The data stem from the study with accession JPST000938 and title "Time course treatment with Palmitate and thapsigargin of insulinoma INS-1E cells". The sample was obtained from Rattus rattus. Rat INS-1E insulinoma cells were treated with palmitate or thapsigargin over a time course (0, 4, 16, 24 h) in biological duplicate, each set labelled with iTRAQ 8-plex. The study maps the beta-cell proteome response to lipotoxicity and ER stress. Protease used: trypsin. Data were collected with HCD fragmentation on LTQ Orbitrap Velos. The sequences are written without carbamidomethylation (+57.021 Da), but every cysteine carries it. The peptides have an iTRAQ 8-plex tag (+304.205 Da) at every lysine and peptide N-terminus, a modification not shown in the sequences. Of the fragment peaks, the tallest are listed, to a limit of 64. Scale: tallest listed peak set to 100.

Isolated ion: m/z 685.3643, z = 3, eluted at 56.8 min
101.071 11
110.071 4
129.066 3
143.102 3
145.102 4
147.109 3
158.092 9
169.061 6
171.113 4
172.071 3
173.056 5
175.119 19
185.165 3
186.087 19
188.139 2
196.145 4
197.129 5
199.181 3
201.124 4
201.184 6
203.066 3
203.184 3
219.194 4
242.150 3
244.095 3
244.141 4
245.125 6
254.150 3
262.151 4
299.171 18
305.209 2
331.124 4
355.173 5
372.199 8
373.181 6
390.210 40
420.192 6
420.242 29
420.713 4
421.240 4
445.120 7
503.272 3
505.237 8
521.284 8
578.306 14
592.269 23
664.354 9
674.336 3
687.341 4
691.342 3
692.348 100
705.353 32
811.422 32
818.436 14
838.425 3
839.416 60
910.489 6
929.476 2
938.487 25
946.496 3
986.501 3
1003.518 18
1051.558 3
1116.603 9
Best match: DTGNFVIGQILSDQSR, secure
Chemical formula: C81[13C]7H144N25[15N]O30; Monoisotopic mass: 2053.0747 Da; Backbone bonds with an ion: 15 of 15; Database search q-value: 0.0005; Neutral mass: 2053.071 Da; Order not fixed by the main ion series: none
Annotation:
101.071 11 immonium Q
110.071 4 n/a
129.066 3 n/a
143.102 3 n/a
145.102 4 n/a
147.109 3 n/a
158.092 9 y1-NH3
169.061 6 n/a
171.113 4 internal-IG
172.071 3 internal-GN
173.056 5 n/a
175.119 19 y1
185.165 3 n/a
186.087 19 internal-GQ
188.139 2 n/a
196.145 4 n/a
197.129 5 n/a
199.181 3 n/a
201.124 4 internal-LS
201.184 6 n/a
203.066 3 internal-SD
203.184 3 n/a
219.194 4 n/a
242.150 3 internal-QI
244.095 3 internal-DQ
244.141 4 y2-H2O
245.125 6 y2-NH3
254.150 3 n/a
262.151 4 y2
299.171 18 internal-IGQ
305.209 2 whole tag
331.124 4 internal-SDQ
355.173 5 n/a
372.199 8 y3-H2O
373.181 6 y3-NH3
390.210 40 y3
420.192 6 internal-TGNF
420.242 29 b1
420.713 4 n/a
421.240 4 b1 M+1
445.120 7 n/a
503.272 3 b2-H2O
505.237 8 y4
521.284 8 b2
578.306 14 b3
592.269 23 y5
664.354 9 a4
674.336 3 b4-H2O
687.341 4 y6-H2O
691.342 3 n/a
692.348 100 b4
705.353 32 y6
811.422 32 a5
818.436 14 y7
838.425 3 n/a
839.416 60 b5
910.489 6 a6
929.476 2 y8-NH3
938.487 25 b6
946.496 3 y8
986.501 3 y9-NH3
1003.518 18 y9
1051.558 3 n/a
1116.603 9 y10